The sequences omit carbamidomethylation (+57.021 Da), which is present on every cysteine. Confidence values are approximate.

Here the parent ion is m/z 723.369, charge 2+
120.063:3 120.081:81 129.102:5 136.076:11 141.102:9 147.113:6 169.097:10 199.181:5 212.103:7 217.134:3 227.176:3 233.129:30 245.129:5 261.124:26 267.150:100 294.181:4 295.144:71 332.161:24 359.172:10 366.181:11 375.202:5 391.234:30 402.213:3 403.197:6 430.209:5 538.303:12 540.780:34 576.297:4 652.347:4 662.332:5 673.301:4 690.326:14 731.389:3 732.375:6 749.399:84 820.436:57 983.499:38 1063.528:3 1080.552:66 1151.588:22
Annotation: 147.113 (y1 +K) | 294.181 (y2 +F) | 391.234 (y3 +P) | 538.303 (y4 +F) | 652.347 (y5 +N) | 749.399 (y6 +P) | 375.202 (y6(2+)) | 820.436 (y7 +A) | 983.499 (y8 +Y) | 1080.552 (y9 +P) | 540.780 (y9(2+)) | 1151.588 (y10 +A) | 576.297 (y10(2+)) | 295.144 (b2 +FF) | 366.181 (b3 +A) | 129.102 (y1-H2O) | 732.375 (y6-NH3) | 1063.528 (y9-NH3) | 267.150 (a2) | 141.102 (int. AP-CO) | 169.097 (int. AP) | 212.103 (int. PN) | 217.134 (int. FP-CO) | 233.129 (int. PY-CO) | 245.129 (int. FP) | 261.124 (int. PY) | 332.161 (int. APY) | 359.172 (int. PNF) | 403.197 (int. APYA) | 430.209 (int. APNF) | 690.326 (int. PYAPNF) | 120.081 (imm F) | 136.076 (imm Y)
Best candidate: FFAPYAPNFPFK [99%]
Modifications: none; Monoisotopic mass: 1444.7180 Da; Cleavages seen: 10 of 11; Order not shown by the fragments: none

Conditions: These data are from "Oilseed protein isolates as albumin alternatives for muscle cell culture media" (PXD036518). Sample conditions: organism: Brassica napus; material: rapeseed protein isolate; extract: alkaline extraction, acid precipitation, soluble at pH 7.2, ultrafiltration 3 kDa. Proteolysis was carried out with trypsin. Instrument: Orbitrap Exploris 480; fragmentation: HCD.